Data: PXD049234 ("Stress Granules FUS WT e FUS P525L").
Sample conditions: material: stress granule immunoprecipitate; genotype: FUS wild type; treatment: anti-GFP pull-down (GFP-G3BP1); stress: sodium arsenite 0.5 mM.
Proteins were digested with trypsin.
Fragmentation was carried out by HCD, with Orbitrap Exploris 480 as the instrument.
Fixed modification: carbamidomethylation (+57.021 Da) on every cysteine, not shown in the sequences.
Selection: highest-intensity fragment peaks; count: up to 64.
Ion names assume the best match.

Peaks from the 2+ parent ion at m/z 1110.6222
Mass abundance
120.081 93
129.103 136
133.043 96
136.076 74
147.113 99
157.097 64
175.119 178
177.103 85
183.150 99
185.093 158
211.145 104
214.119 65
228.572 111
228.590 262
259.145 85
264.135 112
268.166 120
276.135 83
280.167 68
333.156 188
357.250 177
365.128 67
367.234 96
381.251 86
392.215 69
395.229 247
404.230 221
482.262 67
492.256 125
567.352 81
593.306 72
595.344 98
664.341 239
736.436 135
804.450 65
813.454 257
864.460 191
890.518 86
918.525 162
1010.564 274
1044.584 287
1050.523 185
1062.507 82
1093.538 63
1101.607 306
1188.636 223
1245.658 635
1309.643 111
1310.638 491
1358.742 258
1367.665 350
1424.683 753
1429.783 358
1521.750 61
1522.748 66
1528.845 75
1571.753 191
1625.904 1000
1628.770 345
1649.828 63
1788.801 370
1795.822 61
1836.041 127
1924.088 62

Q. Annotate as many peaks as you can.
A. 147.113 -> y1, 357.250 -> y3, 736.436 -> y7, 890.518 -> y9, 1044.584 -> y11, 1101.607 -> y12, 1188.636 -> y13, 1245.658 -> y14, 1358.742 -> y15, 1429.783 -> y16, 1528.845 -> y17, 1625.904 -> y18, 813.454 -> y18 2+, 1836.041 -> y20, 918.525 -> y20 2+, 1010.564 -> y22 2+, 482.262 -> b5, 595.344 -> b6, 129.103 -> y1-H2O, 804.450 -> y18-H2O 2+, 280.167 -> b3-H2O, 567.352 -> a6, 157.097 -> internal SP-CO, 183.150 -> internal PL-CO, 185.093 -> internal SP, 211.145 -> internal PL, 268.166 -> internal PVA, 381.251 -> internal LPVA, 395.229 -> internal PSPL

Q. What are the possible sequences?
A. {"LSPSPLPVALGSGPGPGPGPQPLK": "very high, 99%"}

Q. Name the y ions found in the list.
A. y1, y3, y7, y9, y11, y12, y13, y14, y15, y16, y17, y18, y20 and y22.

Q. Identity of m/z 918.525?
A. What appears at m/z 918.525 is y20 2+, namely the last 20 residues (PLPVALGSGPGPGPGPQPLK), charge 2+.

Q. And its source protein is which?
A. Paired mesoderm homeobox protein 2A (PHOX2A, O14813), residues 205 to 228.

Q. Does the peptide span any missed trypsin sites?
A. No, none.